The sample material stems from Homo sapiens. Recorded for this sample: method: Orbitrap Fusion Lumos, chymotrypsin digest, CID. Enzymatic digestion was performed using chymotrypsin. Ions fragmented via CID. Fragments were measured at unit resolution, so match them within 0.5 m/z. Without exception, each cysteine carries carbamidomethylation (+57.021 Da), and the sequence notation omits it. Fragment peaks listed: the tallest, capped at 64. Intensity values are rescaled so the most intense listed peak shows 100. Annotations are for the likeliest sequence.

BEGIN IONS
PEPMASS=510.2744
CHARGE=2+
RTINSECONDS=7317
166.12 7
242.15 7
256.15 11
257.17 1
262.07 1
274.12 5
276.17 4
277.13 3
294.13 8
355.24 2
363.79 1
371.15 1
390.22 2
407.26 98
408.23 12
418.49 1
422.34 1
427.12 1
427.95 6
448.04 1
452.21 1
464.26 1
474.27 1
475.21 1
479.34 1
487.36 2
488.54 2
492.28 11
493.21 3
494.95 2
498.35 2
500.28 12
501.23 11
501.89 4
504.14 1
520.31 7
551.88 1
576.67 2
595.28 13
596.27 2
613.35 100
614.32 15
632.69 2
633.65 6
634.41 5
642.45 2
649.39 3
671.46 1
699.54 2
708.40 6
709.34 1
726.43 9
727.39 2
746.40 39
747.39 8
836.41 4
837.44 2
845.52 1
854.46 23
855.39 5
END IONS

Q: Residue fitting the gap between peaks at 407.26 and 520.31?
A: gap=113.05; residue=leucine or isoleucine (L/I); residue mass=113.08

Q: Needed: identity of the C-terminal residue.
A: Phenylalanine (F)

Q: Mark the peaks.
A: y1 +F 166.12, y2 +Q 294.13, y3 +L 407.26, y4 +I 520.31, y5 +E 649.39, y6 +P 746.40, b3 +SSV 274.12, b5 +PE 500.28, b6 +I 613.35, b7 +L 726.43, b8 +Q 854.46, y2-H2O 276.17, b3-H2O 256.15, b6-H2O 595.28, b7-H2O 708.40, b8-H2O 836.41, y3 isotope 408.23, b6-H2O isotope 596.27, b6 isotope 614.32, b7-H2O isotope 709.34, b7 isotope 727.39, y6 isotope 747.39, b8 isotope 855.39

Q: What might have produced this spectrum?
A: SSVPEILQF (confident, 99%)